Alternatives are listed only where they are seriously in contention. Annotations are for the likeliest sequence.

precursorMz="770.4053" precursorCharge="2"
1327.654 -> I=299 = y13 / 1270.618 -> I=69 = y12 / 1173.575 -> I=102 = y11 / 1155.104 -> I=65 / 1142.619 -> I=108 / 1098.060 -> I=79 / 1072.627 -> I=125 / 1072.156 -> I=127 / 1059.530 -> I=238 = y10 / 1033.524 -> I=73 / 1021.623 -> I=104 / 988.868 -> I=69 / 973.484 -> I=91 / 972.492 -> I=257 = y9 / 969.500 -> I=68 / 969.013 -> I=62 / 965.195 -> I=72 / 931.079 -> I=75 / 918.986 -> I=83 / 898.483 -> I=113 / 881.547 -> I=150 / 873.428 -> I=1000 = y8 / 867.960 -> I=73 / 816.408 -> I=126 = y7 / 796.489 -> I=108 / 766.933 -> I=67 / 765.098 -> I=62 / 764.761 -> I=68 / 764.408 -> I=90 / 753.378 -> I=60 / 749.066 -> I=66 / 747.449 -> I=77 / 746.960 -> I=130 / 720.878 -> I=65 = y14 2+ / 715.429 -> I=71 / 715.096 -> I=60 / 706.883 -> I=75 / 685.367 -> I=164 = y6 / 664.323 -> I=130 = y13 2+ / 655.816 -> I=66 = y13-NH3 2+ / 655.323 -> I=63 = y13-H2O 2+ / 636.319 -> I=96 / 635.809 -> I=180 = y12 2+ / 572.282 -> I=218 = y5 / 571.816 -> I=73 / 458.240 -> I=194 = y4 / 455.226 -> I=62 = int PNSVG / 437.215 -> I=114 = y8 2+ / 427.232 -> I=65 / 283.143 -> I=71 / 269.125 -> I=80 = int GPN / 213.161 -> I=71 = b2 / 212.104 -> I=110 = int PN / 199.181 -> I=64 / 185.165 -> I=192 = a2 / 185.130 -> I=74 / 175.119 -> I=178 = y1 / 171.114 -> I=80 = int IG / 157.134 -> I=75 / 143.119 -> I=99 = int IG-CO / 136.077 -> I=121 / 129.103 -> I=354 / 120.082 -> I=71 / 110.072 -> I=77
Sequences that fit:
* VIGPNSVGMINPGER | very high, 99%
Modifications: none; Molecular formula: C65H110N20O21S; Monoisotopic mass: 1538.7875 Da; Mass error: +5.5 ppm; Explained intensity: 53%; Bond coverage: 12 of 14

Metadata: Sample origin: Desulfofundulus sp. TPOSR. The digesting enzyme was trypsin. These are HCD spectra acquired on Orbitrap Exploris 480.